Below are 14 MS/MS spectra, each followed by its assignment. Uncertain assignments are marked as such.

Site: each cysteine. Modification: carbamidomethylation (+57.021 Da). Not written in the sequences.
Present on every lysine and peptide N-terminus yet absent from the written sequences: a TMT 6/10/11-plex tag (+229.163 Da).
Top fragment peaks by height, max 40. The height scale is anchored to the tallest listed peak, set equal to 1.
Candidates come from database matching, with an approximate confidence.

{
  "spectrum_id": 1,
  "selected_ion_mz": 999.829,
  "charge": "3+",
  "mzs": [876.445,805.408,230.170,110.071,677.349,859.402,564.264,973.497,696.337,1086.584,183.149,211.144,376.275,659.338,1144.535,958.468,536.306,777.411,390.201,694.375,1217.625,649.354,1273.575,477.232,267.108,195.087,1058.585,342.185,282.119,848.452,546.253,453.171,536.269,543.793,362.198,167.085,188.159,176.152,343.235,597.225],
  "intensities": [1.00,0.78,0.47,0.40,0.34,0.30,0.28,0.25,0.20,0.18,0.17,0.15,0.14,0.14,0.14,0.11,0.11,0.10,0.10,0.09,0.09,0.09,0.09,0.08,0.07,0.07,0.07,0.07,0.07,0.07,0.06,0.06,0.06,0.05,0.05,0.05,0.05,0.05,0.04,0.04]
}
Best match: CSSLQAPIMLLSGHEGEVYCCK 99%
Annotation:
- 110.071: immonium H
- 183.149: PI-CO internal
- 195.087: GH internal
- 211.144: PI internal
- 230.170: whole tag
- 267.108: HE internal
- 282.119: SGH internal
- 342.185: PIM internal
- 376.275: y1
- 390.201: b1
- 453.171: HEGE internal
- 477.232: b2
- 536.269: a3
- 536.306: y2
- 546.253: b3-H2O
- 564.264: b3
- 649.354: a4
- 659.338: b4-H2O
- 677.349: b4
- 696.337: y3
- 777.411: a5
- 805.408: b5
- 848.452: a6
- 859.402: y4
- 876.445: b6
- 958.468: y5
- 973.497: b7
- 1058.585: a8
- 1086.584: b8
- 1144.535: y7
- 1217.625: b9
- 1273.575: y8

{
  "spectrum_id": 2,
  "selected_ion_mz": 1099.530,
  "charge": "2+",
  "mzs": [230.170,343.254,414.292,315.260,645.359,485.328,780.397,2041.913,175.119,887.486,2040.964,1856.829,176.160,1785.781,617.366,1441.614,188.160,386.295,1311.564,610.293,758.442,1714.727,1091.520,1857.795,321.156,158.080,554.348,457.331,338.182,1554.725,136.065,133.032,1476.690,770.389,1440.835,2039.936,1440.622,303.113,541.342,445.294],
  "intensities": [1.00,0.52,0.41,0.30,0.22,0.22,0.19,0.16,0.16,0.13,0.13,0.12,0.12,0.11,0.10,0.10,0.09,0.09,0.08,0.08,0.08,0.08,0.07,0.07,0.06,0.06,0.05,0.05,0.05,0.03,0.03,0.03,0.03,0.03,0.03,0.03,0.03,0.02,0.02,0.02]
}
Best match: LAACLEGNCAEGLGTNYR 99%
Annotation:
- 175.119: y1
- 230.170: whole tag
- 303.113: AAC internal
- 315.260: a1
- 321.156: y2-NH3
- 338.182: y2
- 343.254: b1
- 386.295: a2
- 414.292: b2
- 457.331: a3
- 485.328: b3
- 610.293: y5
- 617.366: a4
- 645.359: b4
- 758.442: b5
- 780.397: y7
- 887.486: b6
- 1311.564: y12
- 1440.622: y13

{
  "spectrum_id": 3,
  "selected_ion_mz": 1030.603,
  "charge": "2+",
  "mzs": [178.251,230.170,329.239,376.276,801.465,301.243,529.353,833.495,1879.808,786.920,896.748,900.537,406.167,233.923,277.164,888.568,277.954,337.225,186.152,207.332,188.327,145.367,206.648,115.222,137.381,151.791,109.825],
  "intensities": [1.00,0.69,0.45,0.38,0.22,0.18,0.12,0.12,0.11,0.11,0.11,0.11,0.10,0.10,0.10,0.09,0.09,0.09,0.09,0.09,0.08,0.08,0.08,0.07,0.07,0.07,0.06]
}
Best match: VLSASNVLVDAEGTVK 90%
Annotation:
- 230.170: whole tag
- 301.243: a1
- 329.239: b1
- 376.276: y1
- 529.353: b3
- 801.465: b6
- 833.495: y6
- 900.537: b7

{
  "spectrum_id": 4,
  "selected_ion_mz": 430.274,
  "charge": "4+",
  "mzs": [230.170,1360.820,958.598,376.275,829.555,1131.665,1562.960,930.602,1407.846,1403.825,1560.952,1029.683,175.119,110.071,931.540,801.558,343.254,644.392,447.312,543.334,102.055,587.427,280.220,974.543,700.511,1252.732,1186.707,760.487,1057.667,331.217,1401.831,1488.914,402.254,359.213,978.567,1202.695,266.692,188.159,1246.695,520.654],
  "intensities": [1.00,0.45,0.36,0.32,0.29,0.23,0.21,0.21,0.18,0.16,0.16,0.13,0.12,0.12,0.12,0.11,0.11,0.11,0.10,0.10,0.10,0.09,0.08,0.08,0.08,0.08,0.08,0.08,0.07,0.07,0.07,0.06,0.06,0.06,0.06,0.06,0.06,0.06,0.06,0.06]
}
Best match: KLEEVERK 99%
Annotation:
- 102.055: immonium E
- 230.170: whole tag
- 266.692: y2^2+
- 331.217: y3^2+
- 376.275: y1
- 587.427: b1
- 644.392: y3-NH3
- 700.511: b2
- 760.487: y4
- 801.558: a3
- 829.555: b3
- 930.602: a4
- 958.598: b4
- 1057.667: b5
- 1131.665: y7
- 1186.707: b6

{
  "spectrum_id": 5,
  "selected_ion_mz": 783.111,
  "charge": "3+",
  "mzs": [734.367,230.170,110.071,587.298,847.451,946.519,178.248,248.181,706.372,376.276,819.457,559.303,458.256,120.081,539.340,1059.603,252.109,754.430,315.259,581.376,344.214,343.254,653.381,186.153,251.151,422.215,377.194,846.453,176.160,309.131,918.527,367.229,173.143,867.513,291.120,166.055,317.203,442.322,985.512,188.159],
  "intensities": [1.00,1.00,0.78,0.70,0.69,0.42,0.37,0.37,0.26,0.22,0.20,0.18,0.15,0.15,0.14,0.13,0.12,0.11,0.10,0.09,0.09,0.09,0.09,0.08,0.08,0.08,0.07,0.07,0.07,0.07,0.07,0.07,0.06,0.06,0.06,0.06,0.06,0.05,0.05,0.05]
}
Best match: NNEFIVIHNGIITNYK 99%
Annotation:
- 110.071: immonium H
- 120.081: immonium F
- 230.170: whole tag
- 251.151: IH internal
- 252.109: HN internal
- 309.131: HNG internal
- 344.214: b1
- 376.276: y1
- 422.215: IHNG internal
- 458.256: b2
- 539.340: y2
- 559.303: a3
- 587.298: b3
- 653.381: y3
- 706.372: a4
- 734.367: b4
- 754.430: y4
- 819.457: a5
- 847.451: b5
- 867.513: y5
- 918.527: a6
- 946.519: b6
- 1059.603: b7

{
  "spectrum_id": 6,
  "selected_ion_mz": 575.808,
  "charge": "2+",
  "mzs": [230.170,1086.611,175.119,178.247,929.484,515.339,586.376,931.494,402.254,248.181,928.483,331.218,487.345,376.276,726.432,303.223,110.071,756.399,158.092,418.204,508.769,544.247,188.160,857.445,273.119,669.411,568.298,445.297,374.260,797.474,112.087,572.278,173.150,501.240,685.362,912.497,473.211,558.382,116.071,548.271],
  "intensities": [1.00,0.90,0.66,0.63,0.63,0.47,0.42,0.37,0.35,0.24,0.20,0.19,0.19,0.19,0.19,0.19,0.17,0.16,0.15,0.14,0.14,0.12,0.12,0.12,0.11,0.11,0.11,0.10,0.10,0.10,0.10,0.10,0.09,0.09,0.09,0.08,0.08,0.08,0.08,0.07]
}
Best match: TALAM[+15.9949]GADR 99%
Annotation:
- 112.087: immonium R-NH3
- 158.092: y1-NH3
- 175.119: y1
- 230.170: whole tag
- 273.119: y2-NH3
- 303.223: a1
- 331.218: b1
- 374.260: a2
- 402.254: b2
- 418.204: y4
- 487.345: a3
- 501.240: y5-CH4SO
- 515.339: b3
- 558.382: a4
- 572.278: y6-CH4SO
- 586.376: b4
- 669.411: b5-CH4SO
- 685.362: y7-CH4SO
- 726.432: b6-CH4SO
- 756.399: y8-CH4SO
- 797.474: b7-CH4SO
- 912.497: b8-CH4SO

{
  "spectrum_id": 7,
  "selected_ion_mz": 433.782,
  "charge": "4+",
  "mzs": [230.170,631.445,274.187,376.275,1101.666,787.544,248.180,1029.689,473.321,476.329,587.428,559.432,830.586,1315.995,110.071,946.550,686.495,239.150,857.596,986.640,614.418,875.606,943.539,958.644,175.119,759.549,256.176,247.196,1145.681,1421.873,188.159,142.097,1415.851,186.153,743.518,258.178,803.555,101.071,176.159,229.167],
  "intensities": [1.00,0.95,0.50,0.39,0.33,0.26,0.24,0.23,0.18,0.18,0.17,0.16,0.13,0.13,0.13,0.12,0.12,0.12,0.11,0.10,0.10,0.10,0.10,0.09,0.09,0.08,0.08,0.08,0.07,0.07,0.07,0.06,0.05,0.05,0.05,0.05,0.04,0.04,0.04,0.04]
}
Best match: KVTAQDVRK 98%
Annotation:
- 101.071: immonium Q
- 230.170: whole tag
- 256.176: VR internal
- 258.178: y2-NH3^2+
- 376.275: y1
- 559.432: a1
- 587.428: b1
- 614.418: y3-NH3
- 631.445: y3
- 686.495: b2
- 759.549: a3
- 787.544: b3
- 958.644: a5
- 986.640: b5
- 1101.666: b6
- 1145.681: y8

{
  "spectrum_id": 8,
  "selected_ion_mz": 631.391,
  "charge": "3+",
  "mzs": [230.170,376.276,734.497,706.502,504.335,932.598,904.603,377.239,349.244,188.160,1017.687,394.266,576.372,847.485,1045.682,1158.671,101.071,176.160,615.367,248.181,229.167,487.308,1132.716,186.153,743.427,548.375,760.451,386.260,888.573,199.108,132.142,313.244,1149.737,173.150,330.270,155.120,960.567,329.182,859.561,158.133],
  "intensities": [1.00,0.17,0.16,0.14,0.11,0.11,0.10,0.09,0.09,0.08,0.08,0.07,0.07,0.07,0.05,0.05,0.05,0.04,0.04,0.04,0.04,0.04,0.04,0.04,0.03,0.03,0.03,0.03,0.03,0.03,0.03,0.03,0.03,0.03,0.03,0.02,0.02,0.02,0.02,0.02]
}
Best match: FKPTLSQQQK 99%
Annotation:
- 101.071: immonium Q
- 230.170: whole tag
- 329.182: LSQ internal
- 349.244: a1
- 376.276: y1
- 377.239: b1
- 487.308: y2-NH3
- 504.335: y2
- 615.367: y3-NH3
- 706.502: a2
- 734.497: b2
- 743.427: y4-NH3
- 760.451: y4
- 847.485: y5
- 904.603: a4
- 932.598: b4
- 960.567: y6
- 1017.687: a5
- 1045.682: b5
- 1132.716: b6
- 1158.671: y8

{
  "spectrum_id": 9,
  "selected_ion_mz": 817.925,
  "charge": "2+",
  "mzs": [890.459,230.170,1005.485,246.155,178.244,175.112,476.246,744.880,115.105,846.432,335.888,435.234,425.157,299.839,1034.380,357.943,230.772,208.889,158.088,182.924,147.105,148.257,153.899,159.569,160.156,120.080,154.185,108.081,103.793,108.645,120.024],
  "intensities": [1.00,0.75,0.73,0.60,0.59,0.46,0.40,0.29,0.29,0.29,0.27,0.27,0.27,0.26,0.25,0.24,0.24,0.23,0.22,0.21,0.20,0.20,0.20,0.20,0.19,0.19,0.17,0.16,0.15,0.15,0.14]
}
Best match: DALESTLAETEAR 90%
Annotation:
- 230.170: whole tag
- 246.155: y2
- 476.246: y4
- 846.432: b6
- 890.459: y8

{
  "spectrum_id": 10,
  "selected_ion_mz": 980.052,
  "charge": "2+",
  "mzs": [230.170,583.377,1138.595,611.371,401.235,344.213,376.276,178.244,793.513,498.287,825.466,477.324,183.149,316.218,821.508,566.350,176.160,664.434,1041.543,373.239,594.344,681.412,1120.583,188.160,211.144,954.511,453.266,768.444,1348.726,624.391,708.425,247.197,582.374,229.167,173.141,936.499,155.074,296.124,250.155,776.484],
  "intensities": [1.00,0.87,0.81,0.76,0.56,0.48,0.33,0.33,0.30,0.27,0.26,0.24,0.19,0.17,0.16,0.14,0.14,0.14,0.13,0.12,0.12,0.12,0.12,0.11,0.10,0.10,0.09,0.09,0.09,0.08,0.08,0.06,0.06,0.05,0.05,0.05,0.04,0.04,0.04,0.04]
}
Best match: NGPLPIPSEGSGFTK 99%
Annotation:
- 183.149: PL-CO internal
- 211.144: PL internal
- 230.170: whole tag
- 316.218: a1
- 344.213: b1
- 373.239: a2
- 376.276: y1
- 401.235: b2
- 477.324: y2
- 498.287: b3
- 583.377: a4
- 594.344: b4-NH3
- 611.371: b4
- 624.391: y3
- 681.412: y4
- 708.425: b5
- 768.444: y5
- 793.513: a6
- 821.508: b6
- 825.466: y6
- 936.499: y7-H2O
- 954.511: y7
- 1041.543: y8
- 1120.583: y9-H2O
- 1138.595: y9
- 1348.726: y11

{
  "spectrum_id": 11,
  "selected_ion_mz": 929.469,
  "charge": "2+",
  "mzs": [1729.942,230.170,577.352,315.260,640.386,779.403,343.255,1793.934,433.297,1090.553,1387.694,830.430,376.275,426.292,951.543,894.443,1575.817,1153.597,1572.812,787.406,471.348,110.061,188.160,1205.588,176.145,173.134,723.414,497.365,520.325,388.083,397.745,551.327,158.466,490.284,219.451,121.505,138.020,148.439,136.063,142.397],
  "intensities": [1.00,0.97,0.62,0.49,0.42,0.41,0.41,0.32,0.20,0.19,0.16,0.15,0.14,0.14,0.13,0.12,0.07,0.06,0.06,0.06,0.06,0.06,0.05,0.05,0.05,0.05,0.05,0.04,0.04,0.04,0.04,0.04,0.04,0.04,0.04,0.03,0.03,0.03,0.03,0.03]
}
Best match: IM[+15.9949]VDM[+15.9949]LDSDGSGK 99%
Annotation:
- 230.170: whole tag
- 315.260: a1
- 343.255: b1
- 376.275: y1
- 426.292: b2-CH4SO
- 433.297: y2
- 490.284: b2
- 520.325: y3
- 577.352: y4
- 640.386: b4-CH4SO
- 779.403: y6
- 894.443: y7
- 1090.553: y9-CH4SO
- 1205.588: y10-CH4SO

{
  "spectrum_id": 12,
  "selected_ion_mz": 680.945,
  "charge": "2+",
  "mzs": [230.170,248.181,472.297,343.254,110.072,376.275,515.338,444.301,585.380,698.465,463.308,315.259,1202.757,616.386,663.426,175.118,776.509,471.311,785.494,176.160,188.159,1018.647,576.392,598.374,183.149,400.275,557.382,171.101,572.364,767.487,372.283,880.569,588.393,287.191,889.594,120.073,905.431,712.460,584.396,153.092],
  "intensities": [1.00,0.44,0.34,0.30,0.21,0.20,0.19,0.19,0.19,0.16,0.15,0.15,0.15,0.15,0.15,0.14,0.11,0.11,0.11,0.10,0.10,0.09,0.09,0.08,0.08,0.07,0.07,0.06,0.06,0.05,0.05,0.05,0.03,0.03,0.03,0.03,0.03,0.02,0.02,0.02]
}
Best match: LELLSLSK 65% or LEILSISK 35%
Annotation for the leading candidate:
- 230.170: whole tag
- 315.259: a1
- 343.254: b1
- 376.275: y1
- 444.301: a2
- 463.308: y2
- 472.297: b2
- 557.382: a3
- 576.392: y3
- 585.380: b3
- 663.426: y4
- 698.465: b4
- 767.487: b5-H2O
- 776.509: y5
- 785.494: b5
- 880.569: b6-H2O
- 889.594: y6

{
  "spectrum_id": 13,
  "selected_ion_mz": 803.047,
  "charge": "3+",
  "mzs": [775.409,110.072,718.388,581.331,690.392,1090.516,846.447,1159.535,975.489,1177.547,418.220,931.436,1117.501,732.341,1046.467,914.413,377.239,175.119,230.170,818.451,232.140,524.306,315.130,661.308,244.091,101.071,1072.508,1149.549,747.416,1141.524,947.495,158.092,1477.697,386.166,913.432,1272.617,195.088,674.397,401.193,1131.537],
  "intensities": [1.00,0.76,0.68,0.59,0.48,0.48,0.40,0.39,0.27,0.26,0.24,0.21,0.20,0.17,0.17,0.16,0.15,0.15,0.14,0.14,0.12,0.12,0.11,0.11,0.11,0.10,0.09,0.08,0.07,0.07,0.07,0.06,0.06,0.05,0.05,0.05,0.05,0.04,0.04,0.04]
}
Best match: FFGHGAEDSLADQAANEWGR 99%
Annotation:
- 101.071: immonium Q
- 110.072: immonium H
- 158.092: y1-NH3
- 175.119: y1
- 195.088: GH internal
- 230.170: whole tag
- 232.140: y2
- 244.091: DQ internal
- 315.130: ADQ internal
- 377.239: b1
- 386.166: ADQA internal
- 401.193: y3-NH3
- 418.220: y3
- 524.306: b2
- 581.331: b3
- 661.308: y5
- 690.392: a4
- 718.388: b4
- 732.341: y6
- 747.416: a5
- 775.409: b5
- 818.451: a6
- 846.447: b6
- 913.432: y8-H2O
- 914.413: y8-NH3
- 931.436: y8
- 947.495: a7
- 975.489: b7
- 1046.467: y9
- 1072.508: b8-H2O
- 1090.516: b8
- 1117.501: y10
- 1149.549: a9
- 1159.535: b9-H2O
- 1177.547: b9
- 1272.617: b10-H2O

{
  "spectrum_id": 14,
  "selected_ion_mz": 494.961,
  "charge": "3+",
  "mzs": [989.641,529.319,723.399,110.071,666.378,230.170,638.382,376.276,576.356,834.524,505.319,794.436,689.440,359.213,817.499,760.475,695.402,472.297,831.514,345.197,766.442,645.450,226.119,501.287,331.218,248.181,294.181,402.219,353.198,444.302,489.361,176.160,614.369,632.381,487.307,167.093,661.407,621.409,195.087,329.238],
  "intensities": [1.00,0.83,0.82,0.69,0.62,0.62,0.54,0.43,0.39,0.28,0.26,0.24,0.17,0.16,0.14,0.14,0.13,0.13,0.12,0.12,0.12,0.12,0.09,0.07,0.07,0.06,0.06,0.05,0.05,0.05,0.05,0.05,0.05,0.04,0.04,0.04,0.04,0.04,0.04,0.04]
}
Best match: ELGHGALAEK 99%
Annotation:
- 110.071: immonium H
- 167.093: GH-CO internal
- 195.087: GH internal
- 230.170: whole tag
- 331.218: a1
- 353.198: b5-H2O^2+
- 359.213: b1
- 376.276: y1
- 444.302: a2
- 472.297: b2
- 487.307: y2-H2O
- 505.319: y2
- 529.319: b3
- 576.356: y3
- 638.382: a4
- 666.378: b4
- 689.440: y4
- 695.402: a5
- 723.399: b5
- 760.475: y5
- 766.442: a6
- 794.436: b6
- 817.499: y6

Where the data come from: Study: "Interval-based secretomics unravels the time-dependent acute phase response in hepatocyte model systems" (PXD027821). The origin of the sample is Homo sapiens. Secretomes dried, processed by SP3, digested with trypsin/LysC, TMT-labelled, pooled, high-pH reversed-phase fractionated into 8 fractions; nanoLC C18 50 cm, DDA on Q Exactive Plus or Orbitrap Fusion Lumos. For digestion, trypsin was used.